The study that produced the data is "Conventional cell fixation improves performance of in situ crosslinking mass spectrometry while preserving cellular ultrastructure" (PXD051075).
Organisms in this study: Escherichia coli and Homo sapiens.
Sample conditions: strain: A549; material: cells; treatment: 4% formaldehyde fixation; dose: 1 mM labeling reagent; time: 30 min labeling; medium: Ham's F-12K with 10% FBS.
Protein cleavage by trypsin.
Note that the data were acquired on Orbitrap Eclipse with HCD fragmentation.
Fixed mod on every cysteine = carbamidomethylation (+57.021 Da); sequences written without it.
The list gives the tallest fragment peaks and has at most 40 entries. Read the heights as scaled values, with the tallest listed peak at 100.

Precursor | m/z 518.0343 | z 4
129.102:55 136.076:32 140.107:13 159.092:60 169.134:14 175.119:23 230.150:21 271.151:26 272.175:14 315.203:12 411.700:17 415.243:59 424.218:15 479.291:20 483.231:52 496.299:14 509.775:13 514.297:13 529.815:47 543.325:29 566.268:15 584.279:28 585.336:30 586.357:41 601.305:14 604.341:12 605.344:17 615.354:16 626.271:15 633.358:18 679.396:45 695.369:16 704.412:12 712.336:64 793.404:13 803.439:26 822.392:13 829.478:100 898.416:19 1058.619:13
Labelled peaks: 159.092 is imm. W, 175.119 is y1, 230.150 is internal TK, 271.151 is b2, 415.243 is y6^2, 479.291 is y7^2, 483.231 is b4, 496.299 is y3, 529.815 is y8^2, 566.268 is b5-18, 584.279 is b5, 586.357 is y9^2, 633.358 is y4, 679.396 is y10^2, 712.336 is b6, 829.478 is y6, 898.416 is b7, 1058.619 is y8
Proposed peptide: RNPDTQWITKPVHK[Propionyl]HR
Estimated probability: 90%
Mods: propionylation on K14
Monoisotopic mass: 2068.1079 Da
Error: +0.1 ppm
Intensity explained: 62%
Bonds covered: 11 of 15
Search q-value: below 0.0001
Protein: Large ribosomal subunit protein eL15 (RPL15, P61313)
Species: Homo sapiens
Neutral mass: 2068.108 Da